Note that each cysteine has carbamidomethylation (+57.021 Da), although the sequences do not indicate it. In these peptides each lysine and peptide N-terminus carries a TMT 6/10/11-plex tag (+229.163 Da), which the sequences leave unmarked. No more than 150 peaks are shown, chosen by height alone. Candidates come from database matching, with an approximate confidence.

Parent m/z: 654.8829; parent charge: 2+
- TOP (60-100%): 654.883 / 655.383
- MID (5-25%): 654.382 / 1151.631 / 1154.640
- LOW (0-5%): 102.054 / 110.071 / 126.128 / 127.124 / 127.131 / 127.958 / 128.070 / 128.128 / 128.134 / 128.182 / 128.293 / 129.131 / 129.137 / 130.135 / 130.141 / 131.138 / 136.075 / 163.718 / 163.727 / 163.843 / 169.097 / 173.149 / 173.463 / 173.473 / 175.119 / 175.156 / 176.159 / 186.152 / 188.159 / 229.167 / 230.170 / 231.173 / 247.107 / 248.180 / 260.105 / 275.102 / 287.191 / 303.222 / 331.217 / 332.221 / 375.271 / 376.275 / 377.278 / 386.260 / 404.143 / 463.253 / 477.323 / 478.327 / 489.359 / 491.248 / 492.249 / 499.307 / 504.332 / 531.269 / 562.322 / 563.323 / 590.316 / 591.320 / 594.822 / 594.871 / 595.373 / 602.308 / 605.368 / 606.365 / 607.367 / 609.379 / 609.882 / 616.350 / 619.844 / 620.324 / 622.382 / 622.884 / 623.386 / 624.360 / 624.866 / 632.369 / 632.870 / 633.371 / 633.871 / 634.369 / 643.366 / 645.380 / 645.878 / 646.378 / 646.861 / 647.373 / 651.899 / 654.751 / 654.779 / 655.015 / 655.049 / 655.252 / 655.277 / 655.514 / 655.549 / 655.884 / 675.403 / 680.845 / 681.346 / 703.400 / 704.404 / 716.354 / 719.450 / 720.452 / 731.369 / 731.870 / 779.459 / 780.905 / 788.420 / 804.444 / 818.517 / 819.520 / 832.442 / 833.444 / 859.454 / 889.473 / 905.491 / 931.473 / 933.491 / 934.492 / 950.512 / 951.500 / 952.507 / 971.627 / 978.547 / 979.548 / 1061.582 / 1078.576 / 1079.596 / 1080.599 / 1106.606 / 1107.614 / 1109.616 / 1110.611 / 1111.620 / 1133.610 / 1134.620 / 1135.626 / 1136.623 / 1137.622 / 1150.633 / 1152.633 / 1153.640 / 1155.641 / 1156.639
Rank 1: TCVIETK (0.99)
Chemical formula: C51[13C]8H103N11[15N]2O17S; Calculated mass: 1307.7525 Da; Matched intensity: 56%; Cleavages seen: 6 of 6; Protein: Alpha-aminoadipate reductase (CTHT_0055440, G0SC05); Neutral mass: 1307.751 Da
Peak labels:
- immonium E, 102.054
- tag reporter, 126.128
- tag reporter, 127.124
- tag reporter, 127.131
- tag reporter, 128.128
- tag reporter, 128.134
- tag reporter, 129.131
- tag reporter, 129.137
- tag reporter, 130.135
- tag reporter, 130.141
- tag reporter, 131.138
- whole tag, 230.170
- whole tag 13C, 231.173
- a1, 303.222
- b1, 331.217
- b1 13C, 332.221
- y1, 376.275
- y1 13C, 377.278
- a2, 463.253
- y2, 477.323
- y2 13C, 478.327
- b2, 491.248
- b2 13C, 492.249
- a3, 562.322
- a3 13C, 563.323
- b3, 590.316
- b3 13C, 591.320
- y3, 606.365
- y3 13C, 607.367
- parent-H2O++, 645.878
- parent-H2O++ 13C, 646.378
- parent++, 654.883
- a4, 675.403
- b4, 703.400
- b4 13C, 704.404
- y4, 719.450
- y4 13C, 720.452
- a5, 804.444
- y5, 818.517
- y5 13C, 819.520
- b5, 832.442
- b5 13C, 833.444
- a6, 905.491
- b6, 933.491
- b6 13C, 934.492
- y6, 978.547
- y6 13C, 979.548

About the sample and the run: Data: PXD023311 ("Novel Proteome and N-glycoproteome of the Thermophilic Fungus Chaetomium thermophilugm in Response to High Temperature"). Sample organism: Thermochaetoides thermophila. Digestion was done with trypsin. Instrument: Q Exactive Plus (fragmentation by HCD).